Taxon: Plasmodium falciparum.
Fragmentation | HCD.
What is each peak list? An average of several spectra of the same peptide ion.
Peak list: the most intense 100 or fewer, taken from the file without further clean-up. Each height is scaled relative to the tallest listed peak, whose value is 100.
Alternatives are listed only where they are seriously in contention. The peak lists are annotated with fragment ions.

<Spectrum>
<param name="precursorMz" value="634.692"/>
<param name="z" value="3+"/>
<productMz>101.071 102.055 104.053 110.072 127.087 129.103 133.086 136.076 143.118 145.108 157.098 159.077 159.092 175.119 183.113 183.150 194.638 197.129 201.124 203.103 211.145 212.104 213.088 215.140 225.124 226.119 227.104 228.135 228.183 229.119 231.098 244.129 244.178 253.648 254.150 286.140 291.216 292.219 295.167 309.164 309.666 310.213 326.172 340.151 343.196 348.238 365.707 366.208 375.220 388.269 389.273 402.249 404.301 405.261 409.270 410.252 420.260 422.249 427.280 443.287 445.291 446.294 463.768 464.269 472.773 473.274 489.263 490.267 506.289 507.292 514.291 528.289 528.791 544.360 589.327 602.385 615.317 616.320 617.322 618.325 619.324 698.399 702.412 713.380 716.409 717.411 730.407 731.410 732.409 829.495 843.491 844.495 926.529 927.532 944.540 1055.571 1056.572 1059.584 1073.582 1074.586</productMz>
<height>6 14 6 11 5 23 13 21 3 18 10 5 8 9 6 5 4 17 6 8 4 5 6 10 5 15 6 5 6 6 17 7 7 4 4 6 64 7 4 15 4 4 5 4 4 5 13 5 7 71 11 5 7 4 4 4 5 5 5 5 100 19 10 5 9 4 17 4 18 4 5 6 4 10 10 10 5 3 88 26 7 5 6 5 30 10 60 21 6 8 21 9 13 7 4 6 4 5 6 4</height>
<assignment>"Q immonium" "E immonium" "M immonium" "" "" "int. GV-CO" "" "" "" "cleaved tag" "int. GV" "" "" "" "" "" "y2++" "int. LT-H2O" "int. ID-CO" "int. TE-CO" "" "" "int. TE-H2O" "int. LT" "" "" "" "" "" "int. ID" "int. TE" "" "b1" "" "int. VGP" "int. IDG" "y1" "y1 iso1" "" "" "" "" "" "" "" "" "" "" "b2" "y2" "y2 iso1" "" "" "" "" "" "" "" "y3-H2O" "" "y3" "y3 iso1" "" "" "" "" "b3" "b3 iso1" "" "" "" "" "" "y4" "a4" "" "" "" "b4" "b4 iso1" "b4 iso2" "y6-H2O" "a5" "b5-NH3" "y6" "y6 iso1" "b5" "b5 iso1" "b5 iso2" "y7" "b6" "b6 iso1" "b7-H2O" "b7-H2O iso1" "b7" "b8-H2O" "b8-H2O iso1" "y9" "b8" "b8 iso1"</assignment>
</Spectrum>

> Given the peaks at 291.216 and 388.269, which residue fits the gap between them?
Observed difference: 97.053. Matching residue: proline (P). Residue mass: 97.053.

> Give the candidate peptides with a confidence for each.
[iTRAQ4plex]-VMNQLLTEIDGVGPK[iTRAQ4plex] (99%)

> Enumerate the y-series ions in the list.
y1, y2, y3, y4, y6, y7 and y9.